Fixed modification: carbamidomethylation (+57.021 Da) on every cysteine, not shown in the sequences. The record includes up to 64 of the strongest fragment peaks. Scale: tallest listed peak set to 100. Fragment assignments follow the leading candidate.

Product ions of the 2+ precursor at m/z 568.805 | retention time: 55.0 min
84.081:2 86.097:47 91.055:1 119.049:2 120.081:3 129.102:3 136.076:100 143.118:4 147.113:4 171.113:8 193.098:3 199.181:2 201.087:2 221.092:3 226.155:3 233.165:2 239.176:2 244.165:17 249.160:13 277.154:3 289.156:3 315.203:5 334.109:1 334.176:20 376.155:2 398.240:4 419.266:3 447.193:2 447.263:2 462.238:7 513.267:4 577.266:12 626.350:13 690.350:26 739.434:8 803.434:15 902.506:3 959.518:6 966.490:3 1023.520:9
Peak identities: {"84.08": "Imm-K-NH3", "86.10": "Imm-L/I", "129.10": "y1-H2O", "136.08": "Imm-Y", "143.12": "a2", "147.11": "y1", "171.11": "b2", "193.10": "internal GY-CO", "221.09": "internal GY", "226.16": "y2-H2O", "244.17": "y2", "249.16": "internal YL-CO", "277.15": "internal YL", "315.20": "y3", "334.11": "internal DM(ox)A", "334.18": "b3", "376.16": "internal LDM(ox)", "398.24": "y4-CH4SO", "419.27": "a4", "447.19": "internal LDM(ox)A", "447.26": "b4", "462.24": "y4", "513.27": "y5-CH4SO", "577.27": "y5", "626.35": "y6-CH4SO", "690.35": "y6", "739.43": "y7-CH4SO", "803.43": "y7", "959.52": "y9-CH4SO", "966.49": "y8", "1023.52": "y9"}
Suggested sequence: LGYLLDM(ox)APK
Confidence: almost certain, 99%
Runners-up: none in contention
PTMs: oxidation on M7
Formula: C52H85N11O15S
Monoisotopic mass: 1135.5947 Da
Share of listed intensity explained: 95%
Bonds covered: 9 of 9

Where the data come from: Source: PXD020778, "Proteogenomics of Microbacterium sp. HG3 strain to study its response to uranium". Taxon: Microbacterium sp. Sample conditions: strain: HG3. enzyme=trypsin. Instrument used: Q Exactive HF.